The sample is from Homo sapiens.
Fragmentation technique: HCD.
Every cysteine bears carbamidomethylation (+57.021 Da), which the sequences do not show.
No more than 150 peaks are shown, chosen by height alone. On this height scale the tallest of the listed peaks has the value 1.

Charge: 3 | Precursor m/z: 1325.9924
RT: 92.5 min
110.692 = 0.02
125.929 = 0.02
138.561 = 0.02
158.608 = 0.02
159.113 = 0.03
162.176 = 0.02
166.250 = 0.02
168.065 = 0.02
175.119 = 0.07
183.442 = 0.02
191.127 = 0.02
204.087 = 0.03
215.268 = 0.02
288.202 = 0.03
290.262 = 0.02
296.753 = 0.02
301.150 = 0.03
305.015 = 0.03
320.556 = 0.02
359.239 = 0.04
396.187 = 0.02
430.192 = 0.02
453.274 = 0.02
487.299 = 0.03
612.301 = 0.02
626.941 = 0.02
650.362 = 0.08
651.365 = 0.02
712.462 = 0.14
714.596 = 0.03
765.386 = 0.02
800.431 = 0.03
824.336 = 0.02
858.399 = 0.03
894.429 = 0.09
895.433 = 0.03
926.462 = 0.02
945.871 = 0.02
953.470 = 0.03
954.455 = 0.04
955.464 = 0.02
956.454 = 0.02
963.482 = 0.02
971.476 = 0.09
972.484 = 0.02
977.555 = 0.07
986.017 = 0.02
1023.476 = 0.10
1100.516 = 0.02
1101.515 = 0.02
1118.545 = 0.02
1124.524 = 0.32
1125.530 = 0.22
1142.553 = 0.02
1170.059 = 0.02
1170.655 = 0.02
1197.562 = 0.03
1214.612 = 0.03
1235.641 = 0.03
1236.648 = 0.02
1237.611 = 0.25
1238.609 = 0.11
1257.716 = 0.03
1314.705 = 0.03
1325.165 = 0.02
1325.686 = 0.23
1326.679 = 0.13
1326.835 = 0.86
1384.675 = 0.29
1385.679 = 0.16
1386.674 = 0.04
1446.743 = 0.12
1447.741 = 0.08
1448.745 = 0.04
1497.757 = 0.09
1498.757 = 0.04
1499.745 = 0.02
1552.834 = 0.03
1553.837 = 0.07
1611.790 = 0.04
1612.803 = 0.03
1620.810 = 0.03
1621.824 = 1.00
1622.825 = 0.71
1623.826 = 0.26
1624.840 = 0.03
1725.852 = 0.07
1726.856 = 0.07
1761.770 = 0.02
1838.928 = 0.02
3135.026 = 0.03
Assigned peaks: 175.12 [y1] | 288.20 [y2] | 359.24 [y3] | 487.30 [y4] | 650.36 [y5] | 765.39 [y6] | 894.43 [y7] | 1023.48 [y8] | 1124.52 [y9] | 1237.61 [y10] | 1384.68 [y11] | 1497.76 [y12] | 1611.79 [y13] | 1725.85 [y14] | 1838.93 [y15] | 963.48 [y16^2+] | 301.15 [int SVN] | 430.19 [int SVNE] | 651.37 [y5 isotope] | 895.43 [y7 isotope] | 1125.53 [y9 isotope] | 1238.61 [y10 isotope] | 1385.68 [y11 isotope] | 1386.67 [y11 2nd isotope] | 1498.76 [y12 isotope] | 1612.80 [y13 isotope] | 1726.86 [y14 isotope]
Candidate: (+42.01)-KPYLRSVQNHNNKSVNESLNNLFITEEDYQALR
Reliability: very likely, 90%
Alternatives: none in contention
Calculated monoisotopic mass: 3974.9875 Da | Error: -8.1 ppm | Intensity explained: 32% | From protein: Clathrin heavy chain 1 (CLTC, Q00610) | Residues: 1449-1481 | Protein's organism: Homo sapiens